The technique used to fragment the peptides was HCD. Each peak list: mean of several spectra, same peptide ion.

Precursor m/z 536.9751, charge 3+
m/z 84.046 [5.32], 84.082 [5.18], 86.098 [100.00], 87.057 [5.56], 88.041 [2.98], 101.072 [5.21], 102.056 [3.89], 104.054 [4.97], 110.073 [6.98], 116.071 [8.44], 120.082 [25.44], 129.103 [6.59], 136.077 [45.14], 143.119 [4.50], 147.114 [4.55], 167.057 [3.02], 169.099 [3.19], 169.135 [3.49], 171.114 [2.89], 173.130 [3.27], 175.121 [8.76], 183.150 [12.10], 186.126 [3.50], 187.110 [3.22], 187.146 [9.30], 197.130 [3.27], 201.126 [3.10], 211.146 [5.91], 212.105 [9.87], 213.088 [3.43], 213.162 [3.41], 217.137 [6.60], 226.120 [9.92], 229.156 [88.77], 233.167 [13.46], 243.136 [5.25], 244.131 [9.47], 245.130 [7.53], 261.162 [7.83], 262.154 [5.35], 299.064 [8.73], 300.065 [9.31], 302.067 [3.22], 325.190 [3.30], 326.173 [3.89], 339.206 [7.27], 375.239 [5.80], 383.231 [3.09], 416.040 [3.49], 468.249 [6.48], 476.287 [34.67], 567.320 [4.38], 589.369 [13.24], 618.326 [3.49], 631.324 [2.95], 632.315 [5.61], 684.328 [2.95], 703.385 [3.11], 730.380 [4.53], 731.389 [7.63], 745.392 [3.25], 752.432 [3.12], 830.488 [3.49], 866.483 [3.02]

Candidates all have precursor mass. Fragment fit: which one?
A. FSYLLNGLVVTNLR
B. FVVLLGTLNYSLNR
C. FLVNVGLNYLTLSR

Answer: C
Compare the matched b and y ions: 1 for A, 1 for B and 8 for C.

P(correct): 99%
Identified fragments:
imm L/I 86.098
imm N 87.057
imm F 120.082
imm Y 136.077
int. GL-CO 143.119
int. GL 171.114
int. LS-CO 173.130
y1 175.121
int. LS 201.126
int. LV 213.162
a2 233.167
y2-NH3 245.130
b2 261.162
y2 262.154
y3 375.239
y4 476.287
y5 589.369
y6 752.432
y7 866.483